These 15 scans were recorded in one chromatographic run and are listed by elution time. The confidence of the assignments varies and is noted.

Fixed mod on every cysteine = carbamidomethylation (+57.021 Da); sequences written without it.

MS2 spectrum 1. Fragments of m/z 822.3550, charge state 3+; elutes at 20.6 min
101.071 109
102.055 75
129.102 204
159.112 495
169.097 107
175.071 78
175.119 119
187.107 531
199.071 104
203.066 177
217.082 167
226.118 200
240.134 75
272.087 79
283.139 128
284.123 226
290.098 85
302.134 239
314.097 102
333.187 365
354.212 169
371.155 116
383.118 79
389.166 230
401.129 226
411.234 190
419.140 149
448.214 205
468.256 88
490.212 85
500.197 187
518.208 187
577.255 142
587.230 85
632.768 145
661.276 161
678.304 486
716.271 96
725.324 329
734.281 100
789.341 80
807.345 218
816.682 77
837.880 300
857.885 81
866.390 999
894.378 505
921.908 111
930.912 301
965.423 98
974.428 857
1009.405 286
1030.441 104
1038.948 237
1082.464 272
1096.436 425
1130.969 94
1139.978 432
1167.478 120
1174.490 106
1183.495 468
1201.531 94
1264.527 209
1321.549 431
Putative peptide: VSDSESEGPQKGPASDSETEDASR
P(correct): 0.99
Also possible: none in contention
Chemical formula: C96H153N29O47
Cleavages seen: 21 of 23
Protein: Protein IWS1 homolog (IWS1, Q96ST2)
Residues the ladder does not order: P9-Q10, A22-S23
Peak identities:
Imm-Q	101.071
Imm-E	102.055
a2	159.112
b2-H2O	169.097
int. SD-CO	175.071
y1	175.119
b2	187.107
int. SE-H2O	199.071
int. SD	203.066
int. SE	217.082
int. PQ	226.118
int. SDS-H2O	272.087
int. GPQ	283.139
b3-H2O	284.123
int. SDS	290.098
b3	302.134
y3	333.187
int. PQK	354.212
b4-H2O	371.155
b4	389.166
int. GPQK	411.234
int. SDSE	419.140
y4	448.214
a5	490.212
b5-H2O	500.197
b5	518.208
y5	577.255
b6-H2O	587.230
y12²⁺	632.768
y13²⁺	661.276
y6	678.304
b7-H2O	716.271
y14²⁺	725.324
b7	734.281
y7	807.345
precursor-NH3³⁺	816.682
y16²⁺	837.880
y17-NH3²⁺	857.885
y17²⁺	866.390
y8	894.378
y18-H2O²⁺	921.908
y18²⁺	930.912
y19-H2O²⁺	965.423
y19²⁺	974.428
y9	1009.405
y20-NH3²⁺	1030.441
y20²⁺	1038.948
y21²⁺	1082.464
y10	1096.436
y22-H2O²⁺	1130.969
y22²⁺	1139.978
y11	1167.478
y23-H2O²⁺	1174.490
y23²⁺	1183.495
b12	1201.531
y12	1264.527
y13	1321.549

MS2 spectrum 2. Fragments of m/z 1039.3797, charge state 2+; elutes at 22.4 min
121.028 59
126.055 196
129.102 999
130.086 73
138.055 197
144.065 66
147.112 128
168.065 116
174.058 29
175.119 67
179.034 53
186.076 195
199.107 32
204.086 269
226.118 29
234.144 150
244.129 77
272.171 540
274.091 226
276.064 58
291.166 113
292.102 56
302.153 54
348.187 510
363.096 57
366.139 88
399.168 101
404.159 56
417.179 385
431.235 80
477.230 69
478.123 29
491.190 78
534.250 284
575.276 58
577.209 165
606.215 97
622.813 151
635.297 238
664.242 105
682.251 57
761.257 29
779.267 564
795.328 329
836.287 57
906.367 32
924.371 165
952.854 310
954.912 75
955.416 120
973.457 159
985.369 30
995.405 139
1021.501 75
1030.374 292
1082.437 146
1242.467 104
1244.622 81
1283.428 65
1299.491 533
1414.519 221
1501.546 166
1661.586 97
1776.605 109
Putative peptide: [Carbamyl]-MKDCSNGCSAECTGEGGSK
P(correct): 0.90
Also possible: none in contention
Chemical formula: C75H124N26O35S4
Cleavages seen: 13 of 18
Protein: Branched-chain-amino-acid aminotransferase, cytosolic (BCAT1, P54687)
Residues the ladder does not order: M1-N6
Peak identities:
y1-H2O	129.102
y1-NH3	130.086
y1	147.112
y2	234.144
y3	291.166
y4	348.187
int. DCS	363.096
int. KDC	404.159
y5	477.230
int. KDCS	491.190
y6	534.250
y7	635.297
y8	795.328
y9-H2O	906.367
y9	924.371
y10	995.405
precursor-H2O²⁺	1030.374
y11	1082.437
y12	1242.467
y13	1299.491

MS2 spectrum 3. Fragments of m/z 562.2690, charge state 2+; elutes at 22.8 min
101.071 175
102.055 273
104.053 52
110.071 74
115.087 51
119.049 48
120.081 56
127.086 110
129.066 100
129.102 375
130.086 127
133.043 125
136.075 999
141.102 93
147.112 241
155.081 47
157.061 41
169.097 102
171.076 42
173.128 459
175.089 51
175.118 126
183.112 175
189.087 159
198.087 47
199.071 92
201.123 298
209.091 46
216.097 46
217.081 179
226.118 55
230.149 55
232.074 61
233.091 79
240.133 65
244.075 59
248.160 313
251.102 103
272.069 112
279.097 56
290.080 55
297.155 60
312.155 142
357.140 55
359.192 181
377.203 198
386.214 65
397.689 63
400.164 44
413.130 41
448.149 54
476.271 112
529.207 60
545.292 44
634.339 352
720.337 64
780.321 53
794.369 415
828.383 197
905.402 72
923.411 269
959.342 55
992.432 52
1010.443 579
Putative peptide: ISECASVETK
P(correct): 0.99
Also possible: none in contention
Chemical formula: C45H78N12O19S
Cleavages seen: 8 of 9
Protein: Serine/threonine-protein kinase WNK3 (WNK3, Q9BYP7)
Residues the ladder does not order: A5-S6
Peak identities:
Imm-E	102.055
y1-H2O	129.102
y1-NH3	130.086
Imm-C(cam)	133.043
y1	147.112
a2	173.128
b2-H2O	183.112
int. SE-CO	189.087
int. SE-H2O	199.071
b2	201.123
int. SE	217.081
y2-H2O	230.149
int. CA	232.074
y2	248.160
int. EC-H2O	272.069
int. EC	290.080
b3-H2O	312.155
y3-H2O	359.192
y3	377.203
y7²⁺	397.689
int. SECA	448.149
y4	476.271
y5-H2O	545.292
y6	634.339
y7	794.369
y8-H2O	905.402
y8	923.411
y9-H2O	992.432
y9	1010.443

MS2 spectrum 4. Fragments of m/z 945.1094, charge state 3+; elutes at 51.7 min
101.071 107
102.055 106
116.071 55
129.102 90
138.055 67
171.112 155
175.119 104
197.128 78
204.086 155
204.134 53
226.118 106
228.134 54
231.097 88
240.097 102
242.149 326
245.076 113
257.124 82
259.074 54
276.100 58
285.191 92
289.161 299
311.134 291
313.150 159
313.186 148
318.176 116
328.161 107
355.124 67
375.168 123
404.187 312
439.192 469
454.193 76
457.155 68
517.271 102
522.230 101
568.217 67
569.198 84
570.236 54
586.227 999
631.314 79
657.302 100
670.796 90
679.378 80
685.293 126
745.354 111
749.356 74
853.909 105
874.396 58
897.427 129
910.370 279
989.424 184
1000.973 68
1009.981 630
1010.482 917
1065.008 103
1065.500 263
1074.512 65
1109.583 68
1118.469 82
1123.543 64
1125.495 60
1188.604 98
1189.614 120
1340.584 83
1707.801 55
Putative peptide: Q[Deamidated]AQQMVQPQSPVAVSQSKPGCYDNGK
P(correct): 0.35
Also possible: QAQQMVQ[Deamidated]PQSPVAVSQSKPGCYDNGK (confidence 0.20); QAQQ[Deamidated]MVQPQSPVAVSQSKPGCYDNGK (confidence 0.15); QAQQMVQPQSPVAVSQSKPGCYDNGK selected as M+1 (confidence 0.10)
Peak identities for the first candidate:
Imm-Q	101.071
a1	102.055
y1-H2O	129.102
y2	204.134
b3-H2O	311.134
int. PQS	313.150
int. SKP	313.186
y3	318.176
int. AQQ	328.161
b4-H2O	439.192
b5-H2O	570.236
y12²⁺	670.796
y16²⁺	853.909
y17²⁺	897.427
y8	910.370
y19-H2O²⁺	1000.973
y19²⁺	1009.981
y19²⁺ 13C	1010.482
y20-H2O²⁺	1065.008
y20-NH3²⁺	1065.500
y21²⁺	1123.543
y10	1125.495
y12	1340.584

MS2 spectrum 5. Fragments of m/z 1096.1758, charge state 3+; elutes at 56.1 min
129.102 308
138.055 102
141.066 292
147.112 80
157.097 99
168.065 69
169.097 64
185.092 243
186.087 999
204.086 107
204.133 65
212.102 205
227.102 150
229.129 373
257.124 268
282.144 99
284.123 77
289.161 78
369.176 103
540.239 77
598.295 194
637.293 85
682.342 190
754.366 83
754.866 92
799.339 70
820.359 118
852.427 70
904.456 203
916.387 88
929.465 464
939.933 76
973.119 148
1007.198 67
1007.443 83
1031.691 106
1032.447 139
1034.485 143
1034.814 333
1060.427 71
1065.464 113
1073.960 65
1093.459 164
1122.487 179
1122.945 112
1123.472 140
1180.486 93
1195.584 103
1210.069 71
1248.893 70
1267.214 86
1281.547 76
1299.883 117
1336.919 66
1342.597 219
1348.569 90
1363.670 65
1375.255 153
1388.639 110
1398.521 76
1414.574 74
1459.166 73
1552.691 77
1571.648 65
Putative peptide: [Carbamyl]-AAPSPSGGGGSGGGSGSGTPGPVGSPAPGHPAVSSMQGK
P(correct): 0.90
Also possible: none in contention
Chemical formula: C134H212N44O51S
Cleavages seen: 11 of 38
Protein: Dual specificity mitogen-activated protein kinase kinase 4 (MAP2K4, P45985)
Residues the ladder does not order: A1-A2, P3-S4, P5-T19, P20-G21, P22-V23, G24-S25, P26-A27, P28-H30, P31-V33, S34-Q37
Peak identities:
y1-H2O	129.102
y1	147.112
b2	186.087
y2	204.133
int. PSP	282.144
int. PSPS	369.176
y12²⁺	598.295
y6	637.293
y14²⁺	682.342
y16²⁺	754.366
y16²⁺ 13C	754.866
y18²⁺	852.427
y9	904.456
y20²⁺	929.465
y37³⁺	1034.485
y37³⁺ 13C	1034.814
y12	1195.584
y14	1363.670
y35²⁺	1459.166

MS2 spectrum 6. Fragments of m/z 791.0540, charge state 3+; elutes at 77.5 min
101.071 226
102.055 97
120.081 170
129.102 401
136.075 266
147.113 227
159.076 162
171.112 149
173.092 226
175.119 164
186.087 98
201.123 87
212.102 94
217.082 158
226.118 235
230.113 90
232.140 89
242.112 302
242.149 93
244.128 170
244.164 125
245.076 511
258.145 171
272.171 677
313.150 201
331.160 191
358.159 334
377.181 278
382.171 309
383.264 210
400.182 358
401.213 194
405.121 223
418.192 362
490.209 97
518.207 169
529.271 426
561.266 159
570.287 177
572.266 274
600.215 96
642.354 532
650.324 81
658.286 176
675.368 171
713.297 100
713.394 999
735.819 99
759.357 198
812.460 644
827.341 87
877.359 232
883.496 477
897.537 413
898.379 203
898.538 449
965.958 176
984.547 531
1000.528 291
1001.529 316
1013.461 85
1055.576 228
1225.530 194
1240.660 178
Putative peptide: ASTASPCNNNINAATAVALQEPR selected as M+1
P(correct): 0.90
Also possible: none in contention
Chemical formula: C96H160N32O36S
Cleavages seen: 14 of 22
Protein: La-related protein 4 (LARP4, Q71RC2)
Residues the ladder does not order: A1-S2, T3-A4, P6-I11, N12-A13
Peak identities:
Imm-Q	101.071
Imm-E	102.055
b2	159.076
int. AV	171.112
int. TA	173.092
y1	175.119
int. NA	186.087
int. AAT-H2O	226.118
b3-H2O	242.112
int. LQ	242.149
int. AAT	244.128
y2	272.171
b4-H2O	313.150
b4	331.160
b5-H2O	400.182
y3	401.213
b5	418.192
y4	529.271
int. PCNNN	600.215
y5	642.354
int. PCNNNI	713.297
y6	713.394
y7	812.460
y8	883.496
y9	984.547
y10	1055.576
y12	1240.660

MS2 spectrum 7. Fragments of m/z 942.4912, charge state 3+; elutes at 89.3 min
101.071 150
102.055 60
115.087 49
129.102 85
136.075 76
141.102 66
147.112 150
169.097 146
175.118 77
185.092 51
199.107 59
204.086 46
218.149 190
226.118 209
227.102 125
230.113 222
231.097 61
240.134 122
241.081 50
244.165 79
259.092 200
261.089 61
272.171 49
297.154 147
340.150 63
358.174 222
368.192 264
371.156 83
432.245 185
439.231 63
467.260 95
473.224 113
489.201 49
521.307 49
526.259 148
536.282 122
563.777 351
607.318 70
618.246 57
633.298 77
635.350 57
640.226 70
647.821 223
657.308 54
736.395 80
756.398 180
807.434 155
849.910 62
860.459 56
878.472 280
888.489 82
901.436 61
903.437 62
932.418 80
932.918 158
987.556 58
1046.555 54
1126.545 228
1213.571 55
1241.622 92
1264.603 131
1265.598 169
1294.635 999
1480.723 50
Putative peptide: TQQPAPLAAPAAQVSVPAPSGEPQASTPR selected as M+1
P(correct): 0.90
Also possible: none in contention
Chemical formula: C122H198N36O41
Cleavages seen: 13 of 28
Protein: AP-4 complex accessory subunit RUSC2 (RUSC2, Q8N2Y8)
Residues the ladder does not order: T1-Q2, P4-A5, P6-L7, P10-A11, A12-V14, S15-V16, P17-A18, P19-E22, P23-T27
Peak identities:
Imm-Q	101.071
Imm-E	102.055
int. PA-CO	141.102
int. PA	169.097
y1	175.118
int. PS	185.092
int. TP	199.107
int. QP	226.118
int. EP	227.102
b2	230.113
int. AAP	240.134
y2	272.171
int. QPA	297.154
b3	358.174
int. PAAQ	368.192
int. PSGE	371.156
int. PAAQV	467.260
int. PAPLAA	521.307
b5	526.259
y11²⁺	563.777
y13²⁺	647.821
b7	736.395
y7	756.398
b8	807.434
b9-H2O	860.459
b9	878.472
b11	1046.555
y11	1126.545
y13	1294.635
y15	1480.723

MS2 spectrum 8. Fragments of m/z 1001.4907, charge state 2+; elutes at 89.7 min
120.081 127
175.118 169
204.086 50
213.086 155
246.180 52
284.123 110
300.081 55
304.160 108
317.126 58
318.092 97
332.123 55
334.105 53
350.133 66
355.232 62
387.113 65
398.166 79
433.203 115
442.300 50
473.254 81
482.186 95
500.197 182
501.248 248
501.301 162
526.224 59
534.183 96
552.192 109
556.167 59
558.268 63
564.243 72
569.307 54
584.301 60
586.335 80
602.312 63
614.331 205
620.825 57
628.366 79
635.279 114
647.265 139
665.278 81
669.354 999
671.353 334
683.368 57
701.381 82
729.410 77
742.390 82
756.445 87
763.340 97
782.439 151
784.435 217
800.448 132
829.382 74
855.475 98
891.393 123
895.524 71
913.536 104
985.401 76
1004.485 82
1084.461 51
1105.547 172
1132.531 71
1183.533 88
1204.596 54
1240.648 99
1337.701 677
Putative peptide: DSDFSLPPGSASGPTGSPVVK
P(correct): 0.90
Also possible: none in contention
Chemical formula: C87H136N22O32
Cleavages seen: 6 of 20
Protein: Protein PRRC2B (PRRC2B, Q5JSZ5)
Residues the ladder does not order: D1-D3, F4-S5, P8-S17, P18-V19, V20-K21
Peak identities:
Imm-F	120.081
y2	246.180
b3-H2O	300.081
b3	318.092
int. SDF-H2O	332.123
int. SDF	350.133
y4	442.300
b5-H2O	534.183
b5	552.192
y14²⁺	620.825
b6-H2O	647.265
b6	665.278
y15²⁺	669.354
y14	1240.648
y15	1337.701

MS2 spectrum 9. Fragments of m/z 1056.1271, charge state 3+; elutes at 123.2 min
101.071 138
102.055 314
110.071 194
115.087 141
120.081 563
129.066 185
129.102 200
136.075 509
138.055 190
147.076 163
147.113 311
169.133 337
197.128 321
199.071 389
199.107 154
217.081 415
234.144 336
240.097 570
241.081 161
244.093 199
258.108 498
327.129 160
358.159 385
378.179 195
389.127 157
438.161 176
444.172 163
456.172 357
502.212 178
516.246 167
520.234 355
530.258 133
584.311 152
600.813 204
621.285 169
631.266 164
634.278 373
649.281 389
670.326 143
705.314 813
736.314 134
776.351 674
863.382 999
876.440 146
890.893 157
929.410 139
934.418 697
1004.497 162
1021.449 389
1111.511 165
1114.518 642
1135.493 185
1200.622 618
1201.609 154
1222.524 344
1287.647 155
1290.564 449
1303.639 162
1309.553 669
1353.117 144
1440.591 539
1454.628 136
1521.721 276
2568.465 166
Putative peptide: GSDELFSTCVTN[Deamidated]GPFIMSSNSASAANGNDSK
P(correct): 0.70
Also possible: GSDELFSTCVTNGPFIMSSNSASAANGNDSK selected as M+1 (confidence 0.25)
Deamidation and a 13C precursor both add about 1 Da.
Protein: Polypyrimidine tract-binding protein 1 (PTBP1, P26599)
Peak identities for the first candidate:
Imm-E	102.055
Imm-F	120.081
y1-H2O	129.102
y1	147.113
int. TN[Deamidated]-H2O	199.071
int. TN[Deamidated]	217.081
y2	234.144
int. DEL	358.159
b4	389.127
b5	502.212
y5	520.234
a6	621.285
b6-H2O	631.266
y6	634.278
b6	649.281
y7	705.314
b7	736.314
y8	776.351
y9	863.382
y18-NH3²⁺	890.893
y10	934.418
y11	1021.449
y12	1135.493
y13	1222.524
y14	1309.553
y15	1440.591

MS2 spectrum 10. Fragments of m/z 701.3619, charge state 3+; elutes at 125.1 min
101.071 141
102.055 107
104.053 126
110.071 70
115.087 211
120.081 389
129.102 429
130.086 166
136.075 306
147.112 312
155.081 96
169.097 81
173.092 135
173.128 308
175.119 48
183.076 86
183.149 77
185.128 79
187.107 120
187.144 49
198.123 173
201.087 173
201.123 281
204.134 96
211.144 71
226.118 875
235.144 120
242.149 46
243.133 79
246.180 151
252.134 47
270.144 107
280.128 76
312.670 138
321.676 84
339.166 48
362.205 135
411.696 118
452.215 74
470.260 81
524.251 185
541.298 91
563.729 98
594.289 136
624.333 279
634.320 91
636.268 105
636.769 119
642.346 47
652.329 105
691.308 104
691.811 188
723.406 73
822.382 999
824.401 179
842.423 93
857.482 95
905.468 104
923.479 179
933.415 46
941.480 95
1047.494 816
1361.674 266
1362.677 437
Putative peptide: EAPATSIATVLPQPMTSAMGK selected as M+1
P(correct): 0.90
Also possible: none in contention
Chemical formula: C90H153N23O30S2
Cleavages seen: 7 of 20
Protein: Protein NEDD1 (NEDD1, Q8NHV4)
Residues the ladder does not order: E1-A2, P3-T9, V10-L11, P12-Q13, P14-M15, T16-M19
Peak identities:
Imm-Q	101.071
a1	102.055
Imm-M	104.053
y1-H2O	129.102
y1-NH3	130.086
y1	147.112
int. AP	169.097
a2	173.092
int. SI-CO	173.128
b2-H2O	183.076
int. LP-CO	183.149
int. IA	185.128
y2-NH3	187.107
int. PQ-CO	198.123
b2	201.087
int. SI	201.123
y2	204.134
int. LP	211.144
int. PQ	226.118
a3	270.144
b3-H2O	280.128
y8²⁺	411.696
b5-H2O	452.215
int. PATSI	470.260
y10²⁺	524.251
int. PATSIA	541.298
y6	594.289
b7-H2O	652.329
y8	822.382
b9	842.423
b10-H2O	923.479
y9-NH3	933.415
y10	1047.494

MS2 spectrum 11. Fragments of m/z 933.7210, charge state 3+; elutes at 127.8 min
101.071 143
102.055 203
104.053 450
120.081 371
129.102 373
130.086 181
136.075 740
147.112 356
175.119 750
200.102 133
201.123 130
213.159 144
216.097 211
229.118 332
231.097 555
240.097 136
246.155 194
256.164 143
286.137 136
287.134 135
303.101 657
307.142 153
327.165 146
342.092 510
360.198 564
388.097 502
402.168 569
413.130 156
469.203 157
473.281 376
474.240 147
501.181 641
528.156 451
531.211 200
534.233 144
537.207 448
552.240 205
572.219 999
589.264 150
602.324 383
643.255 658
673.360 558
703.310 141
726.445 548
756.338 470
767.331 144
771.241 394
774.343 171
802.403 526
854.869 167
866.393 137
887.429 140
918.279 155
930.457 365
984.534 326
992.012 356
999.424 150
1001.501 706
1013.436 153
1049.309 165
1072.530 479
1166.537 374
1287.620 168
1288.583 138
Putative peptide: QDDADQDMMMAGMASQAAQEAEINAR selected as M+1
P(correct): 0.85
Also possible: none in contention
Chemical formula: C108H176N34O45S4
Cleavages seen: 11 of 25
Protein: Laminin subunit gamma-1 (LAMC1, P11047)
Residues the ladder does not order: Q1-A14, S15-Q16
Peak identities:
a1	101.071
Imm-E	102.055
Imm-M	104.053
y1	175.119
a2	216.097
y2	246.155
int. ASQ	287.134
b3-NH3	342.092
y3	360.198
b4-NH3	413.130
y4	473.281
b5-NH3	528.156
y5	602.324
y6	673.360
b7-NH3	771.241
y7	802.403
y17-NH3²⁺	866.393
y8	930.457
y9	1001.501
y10	1072.530
y12	1287.620

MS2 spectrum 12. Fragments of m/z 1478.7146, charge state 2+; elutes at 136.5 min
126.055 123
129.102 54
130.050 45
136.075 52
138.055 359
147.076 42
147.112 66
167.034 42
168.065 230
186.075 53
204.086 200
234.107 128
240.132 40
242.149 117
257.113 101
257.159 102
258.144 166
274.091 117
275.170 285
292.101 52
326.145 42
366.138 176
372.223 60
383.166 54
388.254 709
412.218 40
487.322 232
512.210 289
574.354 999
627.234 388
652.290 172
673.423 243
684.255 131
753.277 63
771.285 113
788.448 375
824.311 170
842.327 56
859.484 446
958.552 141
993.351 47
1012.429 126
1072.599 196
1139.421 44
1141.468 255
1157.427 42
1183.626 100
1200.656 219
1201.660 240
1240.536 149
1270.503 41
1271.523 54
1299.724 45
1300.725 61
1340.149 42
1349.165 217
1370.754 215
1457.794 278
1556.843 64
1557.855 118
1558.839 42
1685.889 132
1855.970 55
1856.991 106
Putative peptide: [Carbamyl]-SEPGGGGGEDGSAGLEVSAVQNVADVSVLQK
P(correct): 0.99
Also possible: none in contention
Chemical formula: C121H198N36O50
Cleavages seen: 18 of 30
Protein: Cytoplasmic dynein 1 heavy chain 1 (DYNC1H1, Q14204)
Residues the ladder does not order: S1-E2, P3-E9, D10-L15
Peak identities:
y1-H2O	129.102
y1	147.112
int. LQ	242.149
y2-H2O	257.159
y2-NH3	258.144
y2	275.170
int. PGGGG	326.145
int. PGGGGG	383.166
y3	388.254
y4	487.322
y5	574.354
y6	673.423
b9-H2O	753.277
b9	771.285
y7	788.448
y8	859.484
y9	958.552
y10	1072.599
y11-NH3	1183.626
y11	1200.656
y11 13C	1201.660
y12	1299.724
y12 13C	1300.725
y29-H2O²⁺	1340.149
y29²⁺	1349.165
y13	1370.754
y14	1457.794
y15	1556.843
y15 13C	1557.855
y16	1685.889

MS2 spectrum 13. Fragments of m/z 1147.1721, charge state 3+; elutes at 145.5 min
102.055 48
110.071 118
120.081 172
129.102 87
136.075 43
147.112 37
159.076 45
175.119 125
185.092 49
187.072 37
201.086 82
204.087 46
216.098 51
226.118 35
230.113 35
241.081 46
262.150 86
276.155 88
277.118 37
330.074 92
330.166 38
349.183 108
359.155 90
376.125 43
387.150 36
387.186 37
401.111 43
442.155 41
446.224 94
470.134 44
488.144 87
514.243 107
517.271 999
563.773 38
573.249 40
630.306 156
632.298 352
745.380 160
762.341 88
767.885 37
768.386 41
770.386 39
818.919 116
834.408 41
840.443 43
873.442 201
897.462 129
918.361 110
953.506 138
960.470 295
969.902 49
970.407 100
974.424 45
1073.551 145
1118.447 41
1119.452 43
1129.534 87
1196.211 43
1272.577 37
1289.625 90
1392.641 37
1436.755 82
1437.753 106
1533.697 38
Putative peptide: SPSSDLDTDAEGDDFELLDQSELSQLDPASSR
P(correct): 0.90
Also possible: none in contention
Chemical formula: C141H219N37O63
Cleavages seen: 14 of 31
Protein: Reticulophagy regulator 3 (RETREG3, Q86VR2)
Residues the ladder does not order: S1-P2, D5-D9, A10-E11, G12-Q20, S21-E22, P28-A29
Peak identities:
Imm-E	102.055
Imm-F	120.081
int. AS	159.076
y1	175.119
b2	185.092
int. DA	187.072
int. AE	201.086
int. QS	216.098
y2	262.150
int. FE	277.118
int. LDT	330.166
y3	349.183
b4	359.155
int. PSSD	387.150
y5	517.271
y6	632.298
y7	745.380
y8	873.442
b9	918.361
y9	960.470
y10	1073.551
b11	1118.447
b11 13C	1119.452
y12	1289.625

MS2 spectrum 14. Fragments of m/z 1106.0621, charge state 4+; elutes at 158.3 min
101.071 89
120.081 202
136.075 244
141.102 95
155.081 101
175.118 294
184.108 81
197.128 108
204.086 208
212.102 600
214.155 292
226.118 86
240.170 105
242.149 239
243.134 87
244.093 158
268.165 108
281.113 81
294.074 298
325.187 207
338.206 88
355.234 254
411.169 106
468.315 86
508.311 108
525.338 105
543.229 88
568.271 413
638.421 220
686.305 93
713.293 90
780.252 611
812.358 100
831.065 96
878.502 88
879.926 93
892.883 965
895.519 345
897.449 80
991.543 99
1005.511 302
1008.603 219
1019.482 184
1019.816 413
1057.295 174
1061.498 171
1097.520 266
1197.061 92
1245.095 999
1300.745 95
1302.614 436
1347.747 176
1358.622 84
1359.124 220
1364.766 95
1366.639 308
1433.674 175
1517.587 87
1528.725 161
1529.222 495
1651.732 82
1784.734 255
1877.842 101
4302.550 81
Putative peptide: QILLGIQELLNEPNIQDPAQAEAYTIYCQNRVEYEKR selected as M+1
P(correct): 0.90
Also possible: none in contention
Chemical formula: C194H307N53O63S
Cleavages seen: 14 of 36
Protein: SUMO-conjugating enzyme UBC9 (UBE2I, P63279)
Residues the ladder does not order: Q1-I2, Q7-E8, L10-E12, P13-I15, P18-A21, E22-Y24, T25-K36
Peak identities:
a1	101.071
Imm-Y	136.075
y1	175.118
a2	214.155
b2	242.149
int. PNI	325.187
b3-NH3	338.206
b3	355.234
b4	468.315
b5-NH3	508.311
b5	525.338
int. PNIQD	568.271
b6	638.421
b8-NH3	878.502
y13²⁺	879.926
b8	895.519
b9	1008.603
y25³⁺	1019.482
y25³⁺ 13C	1019.816
y16²⁺	1061.498
y20²⁺	1245.095
y21²⁺	1302.614
b12-NH3	1347.747
b12	1364.766
y22²⁺	1366.639
y25²⁺	1528.725
y25²⁺ 13C	1529.222

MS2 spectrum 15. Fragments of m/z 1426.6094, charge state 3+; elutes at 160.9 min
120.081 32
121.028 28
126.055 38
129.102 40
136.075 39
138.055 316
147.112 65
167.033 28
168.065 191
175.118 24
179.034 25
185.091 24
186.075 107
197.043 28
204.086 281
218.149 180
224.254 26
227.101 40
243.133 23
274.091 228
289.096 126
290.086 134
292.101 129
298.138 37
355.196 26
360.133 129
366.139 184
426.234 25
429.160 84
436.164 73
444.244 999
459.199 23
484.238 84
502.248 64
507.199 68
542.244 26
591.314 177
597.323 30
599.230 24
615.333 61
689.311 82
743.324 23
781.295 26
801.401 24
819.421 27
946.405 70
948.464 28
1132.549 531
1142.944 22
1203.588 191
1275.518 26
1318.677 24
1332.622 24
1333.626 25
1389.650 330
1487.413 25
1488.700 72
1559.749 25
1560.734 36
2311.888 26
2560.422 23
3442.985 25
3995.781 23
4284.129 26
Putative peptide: TASLELGEDDDEQEDDDIEYFCQAVGEAPSEDLFPEAK selected as M+1
P(correct): 0.90
Also possible: none in contention
Chemical formula: C181H266N42O76S
Cleavages seen: 15 of 37
Protein: Suppressor of SWI4 1 homolog (PPAN, Q9NQ55)
Residues the ladder does not order: T1-E5, G7-E8, D9-E12, Q13-Q23, A24-V25, P29-S30, D32-L33, P35-E36
Peak identities:
Imm-F	120.081
y1-H2O	129.102
Imm-Y	136.075
y1	147.112
int. PS	185.091
y2	218.149
int. PE	227.101
int. LE	243.133
int. CQ	289.096
int. EAP	298.138
b4-H2O	355.196
int. CQA	360.133
y4-H2O	426.234
int. PSED	429.160
int. FCQ	436.164
y4	444.244
int. CQAV	459.199
b5-H2O	484.238
b5	502.248
int. FCQA	507.199
int. PSEDL	542.244
y5	591.314
b6-H2O	597.323
int. YFCQ	599.230
b6	615.333
int. PSEDLF	689.311
b8	801.401
y7	819.421
y8	948.464
y10	1132.549
y11	1203.588
b12	1275.518
y12	1332.622
y12 13C	1333.626
y13	1389.650
y15	1559.749

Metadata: Sampled organism(s): Homo sapiens. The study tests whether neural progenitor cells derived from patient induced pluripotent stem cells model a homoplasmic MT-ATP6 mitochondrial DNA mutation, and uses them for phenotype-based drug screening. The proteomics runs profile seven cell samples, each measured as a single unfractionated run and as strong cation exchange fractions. Experimental condition: method: strong cation exchange fractionation; extract: strong cation exchange peptide fraction; fraction: SCX fraction 2. Digestion protease: trypsin. Fragment ions were generated by HCD.